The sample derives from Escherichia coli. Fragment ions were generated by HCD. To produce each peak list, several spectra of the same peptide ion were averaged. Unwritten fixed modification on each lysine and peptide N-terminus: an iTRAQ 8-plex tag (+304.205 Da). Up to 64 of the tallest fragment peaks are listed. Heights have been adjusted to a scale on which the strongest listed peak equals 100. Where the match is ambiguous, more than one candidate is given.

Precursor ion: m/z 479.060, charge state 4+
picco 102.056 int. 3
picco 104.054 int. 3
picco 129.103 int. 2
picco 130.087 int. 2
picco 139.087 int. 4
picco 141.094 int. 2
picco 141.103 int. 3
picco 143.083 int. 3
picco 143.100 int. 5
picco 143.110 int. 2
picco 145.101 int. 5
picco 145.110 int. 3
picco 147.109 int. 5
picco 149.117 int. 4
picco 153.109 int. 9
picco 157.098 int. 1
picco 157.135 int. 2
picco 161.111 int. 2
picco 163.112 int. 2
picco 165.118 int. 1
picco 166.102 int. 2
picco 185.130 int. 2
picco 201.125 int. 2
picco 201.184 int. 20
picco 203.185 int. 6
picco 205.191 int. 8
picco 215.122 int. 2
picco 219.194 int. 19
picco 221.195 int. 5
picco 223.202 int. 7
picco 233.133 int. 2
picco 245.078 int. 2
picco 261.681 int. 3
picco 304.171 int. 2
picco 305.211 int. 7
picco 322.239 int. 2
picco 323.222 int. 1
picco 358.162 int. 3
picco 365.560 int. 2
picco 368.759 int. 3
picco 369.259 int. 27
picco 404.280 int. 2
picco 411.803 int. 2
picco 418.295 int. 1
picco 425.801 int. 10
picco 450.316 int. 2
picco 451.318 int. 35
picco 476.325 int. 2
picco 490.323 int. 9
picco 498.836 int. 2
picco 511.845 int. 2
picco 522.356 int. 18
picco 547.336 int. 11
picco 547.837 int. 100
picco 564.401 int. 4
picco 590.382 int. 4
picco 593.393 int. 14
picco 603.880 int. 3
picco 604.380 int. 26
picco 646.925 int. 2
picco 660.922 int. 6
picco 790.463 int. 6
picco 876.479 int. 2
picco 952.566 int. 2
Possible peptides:
1. KLEDLLAAK 0.99
Elemental formula: C66[13C]21H153N20[15N]3O23 | Source protein: Transaldolase A (talA, P0A867)
Peak labels: 451.318 y(1), 522.356 y(2), 261.681 y(2)(2+), 593.393 y(3), 369.259 b(1)(2+), 425.801 b(2)(2+), 490.323 b(3)(2+), 547.837 b(4)(2+), 604.380 b(5)(2+), 660.922 b(6)(2+), 143.083 internal AA, 157.135 internal LA-CO, 185.130 internal LA, 245.078 internal ED, 358.162 internal LED, 102.056 immonium E, 305.211 tag ion